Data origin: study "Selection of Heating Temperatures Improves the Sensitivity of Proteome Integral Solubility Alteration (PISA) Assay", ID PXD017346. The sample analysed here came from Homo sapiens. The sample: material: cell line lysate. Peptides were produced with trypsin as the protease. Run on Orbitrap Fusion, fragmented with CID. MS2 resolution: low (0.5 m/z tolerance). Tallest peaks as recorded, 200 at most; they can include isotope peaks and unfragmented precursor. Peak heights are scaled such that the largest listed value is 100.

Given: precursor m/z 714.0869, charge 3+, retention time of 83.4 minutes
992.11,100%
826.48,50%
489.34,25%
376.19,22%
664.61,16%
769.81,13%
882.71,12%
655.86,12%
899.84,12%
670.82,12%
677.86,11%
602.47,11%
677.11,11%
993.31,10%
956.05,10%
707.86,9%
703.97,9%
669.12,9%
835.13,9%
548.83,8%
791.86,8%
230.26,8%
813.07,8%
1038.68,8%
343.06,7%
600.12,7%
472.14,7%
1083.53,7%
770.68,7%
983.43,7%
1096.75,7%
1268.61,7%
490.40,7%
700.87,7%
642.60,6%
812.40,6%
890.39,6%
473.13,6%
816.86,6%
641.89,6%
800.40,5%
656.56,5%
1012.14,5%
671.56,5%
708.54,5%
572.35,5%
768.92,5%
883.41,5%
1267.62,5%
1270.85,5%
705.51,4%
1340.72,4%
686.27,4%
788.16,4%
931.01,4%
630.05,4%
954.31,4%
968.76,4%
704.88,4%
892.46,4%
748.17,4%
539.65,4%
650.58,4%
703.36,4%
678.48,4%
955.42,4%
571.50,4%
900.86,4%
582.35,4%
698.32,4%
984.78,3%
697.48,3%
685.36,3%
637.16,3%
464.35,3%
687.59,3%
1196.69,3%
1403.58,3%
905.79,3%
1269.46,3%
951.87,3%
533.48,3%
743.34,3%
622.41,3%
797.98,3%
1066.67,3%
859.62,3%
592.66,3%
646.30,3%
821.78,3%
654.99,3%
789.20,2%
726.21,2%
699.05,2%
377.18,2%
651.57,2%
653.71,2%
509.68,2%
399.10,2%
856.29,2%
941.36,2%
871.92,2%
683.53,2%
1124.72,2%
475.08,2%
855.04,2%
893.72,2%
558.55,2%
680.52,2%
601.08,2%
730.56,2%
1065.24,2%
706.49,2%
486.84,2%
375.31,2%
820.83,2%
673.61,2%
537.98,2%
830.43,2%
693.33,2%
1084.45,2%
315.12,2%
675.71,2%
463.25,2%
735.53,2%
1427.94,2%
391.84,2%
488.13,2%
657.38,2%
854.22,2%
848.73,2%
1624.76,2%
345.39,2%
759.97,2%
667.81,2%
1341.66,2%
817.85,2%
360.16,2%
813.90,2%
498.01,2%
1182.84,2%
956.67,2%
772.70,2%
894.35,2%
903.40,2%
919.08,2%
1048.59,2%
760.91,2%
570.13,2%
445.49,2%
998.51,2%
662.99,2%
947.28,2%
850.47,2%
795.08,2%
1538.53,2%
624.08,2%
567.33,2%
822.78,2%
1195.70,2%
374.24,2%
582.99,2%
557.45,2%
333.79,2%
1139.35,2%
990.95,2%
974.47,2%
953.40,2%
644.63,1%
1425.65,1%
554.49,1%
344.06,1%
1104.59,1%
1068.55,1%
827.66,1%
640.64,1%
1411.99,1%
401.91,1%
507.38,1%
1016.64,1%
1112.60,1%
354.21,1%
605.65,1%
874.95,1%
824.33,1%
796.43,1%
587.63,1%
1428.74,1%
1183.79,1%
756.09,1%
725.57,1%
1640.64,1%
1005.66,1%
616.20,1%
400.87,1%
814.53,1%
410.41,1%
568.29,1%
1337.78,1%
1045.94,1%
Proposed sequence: [+229.1629]-IEQLSPFPFDLLLK[+229.1629], carrying a sodium ion in place of a proton (+21.982 Da) at an undetermined site
Posterior probability: 90%
From protein: 2-oxoglutarate dehydrogenase complex component E1 (OGDH, Q02218)
Species: Homo sapiens
Neutral mass: 2139.239 Da
Interpreted peaks: 343.06 -> b1, 376.19 -> y1, 377.18 -> y1 isotope, 489.34 -> y2, 490.40 -> y2 isotope, 548.83 -> y7^2, 572.35 -> a3, 602.47 -> y3, 670.82 -> y9^2, 769.81 -> b11^2, 800.40 -> b5, 826.48 -> b12^2, 835.13 -> y12^2, 882.71 -> b13^2, 899.84 -> y13^2, 1096.75 -> y7, 1340.72 -> y9, 1341.66 -> y9 isotope